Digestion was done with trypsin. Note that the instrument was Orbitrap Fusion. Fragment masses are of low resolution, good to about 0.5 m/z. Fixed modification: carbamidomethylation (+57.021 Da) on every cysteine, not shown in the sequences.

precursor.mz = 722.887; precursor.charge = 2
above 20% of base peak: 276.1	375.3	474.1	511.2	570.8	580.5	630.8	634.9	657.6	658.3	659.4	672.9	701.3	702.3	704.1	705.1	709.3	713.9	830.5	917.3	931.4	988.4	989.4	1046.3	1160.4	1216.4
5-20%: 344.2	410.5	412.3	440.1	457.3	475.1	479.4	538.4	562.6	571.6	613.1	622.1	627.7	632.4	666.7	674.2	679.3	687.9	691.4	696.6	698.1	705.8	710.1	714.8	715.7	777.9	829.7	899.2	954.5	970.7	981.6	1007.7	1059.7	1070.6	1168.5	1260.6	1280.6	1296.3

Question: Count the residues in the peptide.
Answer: It has 15 residues.

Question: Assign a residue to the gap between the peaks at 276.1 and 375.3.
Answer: A difference of 99.2 is observed; it matches valine (V), residue mass 99.1.

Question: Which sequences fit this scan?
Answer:
1. IASNAGTEGAVVVEK (almost certain)

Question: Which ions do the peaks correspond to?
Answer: y2 276.1, y3 375.3, b5-NH3 440.1, b5 or y9-H2O 2+ 457.3, y13 2+ 630.8, y7 701.3, precursor-H2O 2+ 713.9, y8 830.5, y9 931.4, y10 988.4, y10 13C 989.4, b12 1070.6, y13 1260.6, b14-H2O 1280.6

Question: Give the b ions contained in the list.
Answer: b12.

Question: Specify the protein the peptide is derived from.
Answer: Uncharacterized protein (KP509_01G061000, A0A8T2VDJ4), residues 518 to 532.

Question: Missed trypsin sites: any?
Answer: Zero missed sites.

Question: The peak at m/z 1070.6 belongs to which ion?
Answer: m/z 1070.6 is b12: the first 12 residues (IASNAGTEGAVV), charge 1+.